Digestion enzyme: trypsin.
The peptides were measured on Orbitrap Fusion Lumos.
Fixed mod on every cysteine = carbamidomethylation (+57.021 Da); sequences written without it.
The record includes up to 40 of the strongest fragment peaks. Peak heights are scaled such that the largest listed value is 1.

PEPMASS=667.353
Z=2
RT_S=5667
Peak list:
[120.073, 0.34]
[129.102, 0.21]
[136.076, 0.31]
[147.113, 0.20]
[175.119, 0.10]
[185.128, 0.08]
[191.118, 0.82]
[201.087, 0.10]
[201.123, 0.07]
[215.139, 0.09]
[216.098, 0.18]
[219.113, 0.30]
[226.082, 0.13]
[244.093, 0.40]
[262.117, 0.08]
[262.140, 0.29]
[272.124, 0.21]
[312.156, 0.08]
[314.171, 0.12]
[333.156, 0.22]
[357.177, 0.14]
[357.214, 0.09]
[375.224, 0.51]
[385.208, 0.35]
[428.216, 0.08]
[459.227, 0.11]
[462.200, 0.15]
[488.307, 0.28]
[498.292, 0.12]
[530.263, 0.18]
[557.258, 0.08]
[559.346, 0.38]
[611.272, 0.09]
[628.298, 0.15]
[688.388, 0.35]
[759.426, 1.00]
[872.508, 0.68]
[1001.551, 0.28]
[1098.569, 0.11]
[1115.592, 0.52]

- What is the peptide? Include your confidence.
  AFNELAEAILDK 0.99

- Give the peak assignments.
  129.10,y1-H2O+
147.11,y1+
185.13,LA internal
191.12,a2+
201.09,AE internal
216.10,NE-CO internal
219.11,b2+
226.08,NE-H2O internal
244.09,NE internal
262.12,FN internal
262.14,y2+
272.12,AEA internal
314.17,ELA internal
333.16,b3+
357.18,NEL internal
357.21,y3-H2O+
375.22,y3+
385.21,LAEA internal
428.22,NELA internal
462.20,b4+
488.31,y4+
559.35,y5+
688.39,y6+
759.43,y7+
872.51,y8+
1001.55,y9+
1098.57,y10-NH3+
1115.59,y10+

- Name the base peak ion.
  m/z 759.426 represents y7+, namely the last 7 residues (AEAILDK), charge 1+.

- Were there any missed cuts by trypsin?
  No missed sites.